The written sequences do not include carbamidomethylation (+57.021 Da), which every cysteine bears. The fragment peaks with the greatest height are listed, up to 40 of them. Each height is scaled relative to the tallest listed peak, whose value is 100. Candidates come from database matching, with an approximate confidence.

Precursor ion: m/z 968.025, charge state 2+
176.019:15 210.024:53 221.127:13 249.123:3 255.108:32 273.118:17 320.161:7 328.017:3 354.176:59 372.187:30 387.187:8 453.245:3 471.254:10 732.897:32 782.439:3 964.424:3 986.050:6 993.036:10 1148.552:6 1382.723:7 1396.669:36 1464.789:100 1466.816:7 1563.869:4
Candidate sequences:
#1 NGTVVPYTDDKITVAITK (0.60)
#2 anything else (0.40)
Observed mass: 1934.035 Da
Ion assignments:
  255.11 b3-H2O
  273.12 b3
  354.18 b4-H2O
  372.19 b4
  453.25 b5-H2O
  471.25 b5
  732.90 y13++
  782.44 y14++
  1464.79 y13
  1563.87 y14

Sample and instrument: The sample comes from Pseudomonas putida KT2440. The sample: strain: PaW85 (KT2440 isogenic); material: whole cells; genotype: truA deletion; medium: M9 glucose + casamino acids; time: mid-log phase. Cleaved with trypsin. Recorded on LTQ Orbitrap XL.